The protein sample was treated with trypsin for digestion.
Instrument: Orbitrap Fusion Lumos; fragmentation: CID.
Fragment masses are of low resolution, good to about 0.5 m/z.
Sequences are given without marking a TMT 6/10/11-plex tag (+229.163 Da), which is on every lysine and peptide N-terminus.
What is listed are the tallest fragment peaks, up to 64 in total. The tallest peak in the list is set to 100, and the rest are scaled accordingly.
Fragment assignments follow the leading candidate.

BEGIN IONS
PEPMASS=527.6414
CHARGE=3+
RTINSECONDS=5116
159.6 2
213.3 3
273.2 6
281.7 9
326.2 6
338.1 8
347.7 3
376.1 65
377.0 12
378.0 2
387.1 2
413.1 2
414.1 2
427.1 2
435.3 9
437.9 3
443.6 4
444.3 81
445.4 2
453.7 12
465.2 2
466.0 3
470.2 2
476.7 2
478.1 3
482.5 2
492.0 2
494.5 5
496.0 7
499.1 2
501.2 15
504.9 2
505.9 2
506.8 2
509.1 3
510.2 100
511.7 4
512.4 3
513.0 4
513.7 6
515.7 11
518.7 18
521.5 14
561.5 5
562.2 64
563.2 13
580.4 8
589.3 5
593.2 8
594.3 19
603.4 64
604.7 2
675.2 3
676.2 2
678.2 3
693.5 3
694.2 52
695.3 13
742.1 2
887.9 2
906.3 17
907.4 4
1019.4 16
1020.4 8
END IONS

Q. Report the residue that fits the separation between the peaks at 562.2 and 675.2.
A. A gap of 113.0 fits leucine or isoleucine (L/I), residue mass 113.1.

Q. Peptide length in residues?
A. 9 amino acid residues.

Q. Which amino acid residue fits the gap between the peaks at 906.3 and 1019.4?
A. The peaks are 113.1 apart, matching leucine or isoleucine (L/I) with residue mass 113.1.

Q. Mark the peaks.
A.
281.7,y_2^2+
338.1,y_3^2+
347.7,b_4^2+
376.1,y_1
377.0,y_1 isotope
435.3,y_5-H2O^2+
444.3,y_5^2+
453.7,b_6^2+
501.2,b_7-H2O^2+
510.2,b_7^2+
521.5,precursor-H2O^3+
562.2,y_2
563.2,y_2 isotope
593.2,b_3
594.3,b_8-H2O^2+
603.4,b_8^2+
675.2,y_3
694.2,b_4
695.3,b_4 isotope
906.3,b_6
907.4,b_6 isotope
1019.4,b_7
1020.4,b_7 isotope

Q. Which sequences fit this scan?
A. SYLTPDLWK, 0.98

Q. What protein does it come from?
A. Small ribosomal subunit protein uS5 (RPS2, P15880), residues 249 to 257.

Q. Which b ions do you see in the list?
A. b3, b4, b6, b7 and b8.

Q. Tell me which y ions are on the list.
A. y1, y2, y3 and y5.